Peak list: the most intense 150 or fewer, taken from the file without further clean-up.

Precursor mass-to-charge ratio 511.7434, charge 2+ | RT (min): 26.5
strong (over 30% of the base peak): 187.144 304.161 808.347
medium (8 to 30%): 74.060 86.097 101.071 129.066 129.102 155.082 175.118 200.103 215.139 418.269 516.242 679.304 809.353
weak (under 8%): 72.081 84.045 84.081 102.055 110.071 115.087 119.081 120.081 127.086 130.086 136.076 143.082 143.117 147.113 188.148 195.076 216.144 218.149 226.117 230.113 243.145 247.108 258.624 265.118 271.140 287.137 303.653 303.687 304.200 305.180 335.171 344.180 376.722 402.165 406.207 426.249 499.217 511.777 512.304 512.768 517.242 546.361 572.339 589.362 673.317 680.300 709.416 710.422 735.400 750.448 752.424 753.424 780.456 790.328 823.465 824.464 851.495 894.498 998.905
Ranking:
1. TIEYPDER - confident
Theoretical neutral mass: 1021.4716 Da
Precursor error: +0.6 ppm
Bonds covered: 5 of 7
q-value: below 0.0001
Fragment ions: 175.118 = y1 | 304.161 = y2 | 516.242 = y4 | 258.624 = y4²⁺ | 679.304 = y5 | 808.347 = y6 | 215.139 = b2 | 344.180 = b3 | 287.137 = y2-NH3 | 402.165 = y3-NH3 | 499.217 = y4-NH3 | 790.328 = y6-H2O | 74.060 = a1 | 187.144 = a2 | 84.045 = Imm-E-H2O | 86.097 = Imm-L/I | 102.055 = Imm-E | 136.076 = Imm-Y | 188.148 = a2+i | 216.144 = b2+i | 517.242 = y4+i | 809.353 = y6+i

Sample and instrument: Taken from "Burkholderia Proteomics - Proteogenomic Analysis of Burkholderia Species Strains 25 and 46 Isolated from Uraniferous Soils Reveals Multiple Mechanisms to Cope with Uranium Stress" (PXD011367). This one is from Burkholderia sp. H5.7(2011). Proteins were subjected to digestion with trypsin. Tandem mass spectra were obtained on Q Exactive.